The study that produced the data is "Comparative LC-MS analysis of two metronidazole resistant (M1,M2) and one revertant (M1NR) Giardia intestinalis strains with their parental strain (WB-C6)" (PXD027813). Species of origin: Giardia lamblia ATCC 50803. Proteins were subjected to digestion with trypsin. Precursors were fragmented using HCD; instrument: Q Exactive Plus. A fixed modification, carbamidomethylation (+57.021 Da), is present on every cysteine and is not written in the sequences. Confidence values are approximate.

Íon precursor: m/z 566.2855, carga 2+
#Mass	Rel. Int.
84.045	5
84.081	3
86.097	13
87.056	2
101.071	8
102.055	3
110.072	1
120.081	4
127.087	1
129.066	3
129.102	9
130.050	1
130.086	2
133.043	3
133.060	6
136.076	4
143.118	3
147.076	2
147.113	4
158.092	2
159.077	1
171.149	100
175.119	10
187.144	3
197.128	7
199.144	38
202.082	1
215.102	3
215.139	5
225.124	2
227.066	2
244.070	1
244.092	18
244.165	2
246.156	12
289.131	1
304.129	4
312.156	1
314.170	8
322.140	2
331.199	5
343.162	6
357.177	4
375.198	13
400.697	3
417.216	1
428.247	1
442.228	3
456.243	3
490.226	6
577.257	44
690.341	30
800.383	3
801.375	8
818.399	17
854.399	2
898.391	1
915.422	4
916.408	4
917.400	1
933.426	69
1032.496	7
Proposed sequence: VVDQLSDEAR, probability 0.99
Mods: none; Theoretical neutral mass: 1130.5568 Da; Intensity explained: 83%; Bond coverage: 9 of 9; Protein match: Uncharacterized protein (GL50803_009183, A8BEW2); Species: Giardia intestinalis; Precursor neutral mass: 1130.556 Da; Order taken from the database: none
Annotation: {"171.149": "a2", "933.426": "y8", "577.257": "y5", "199.144": "b2", "690.341": "y6", "244.092": "int. DQ", "818.399": "y7", "375.198": "y3", "86.097": "imm(L/I)", "246.156": "y2", "175.119": "y1", "314.170": "b3", "801.375": "y7-NH3", "101.071": "imm(Q)", "1032.496": "y9", "490.226": "y4", "343.162": "int. VDQ", "84.045": "imm(E-H2O)", "916.408": "y8-NH3", "915.422": "y8-H2O", "357.177": "int. DQL", "400.697": "y7-H2O^2+", "442.228": "b4", "800.383": "y7-H2O", "102.055": "imm(E)", "456.243": "int. VDQL", "215.102": "int. VD", "158.092": "y1-NH3", "289.131": "y5^2+"}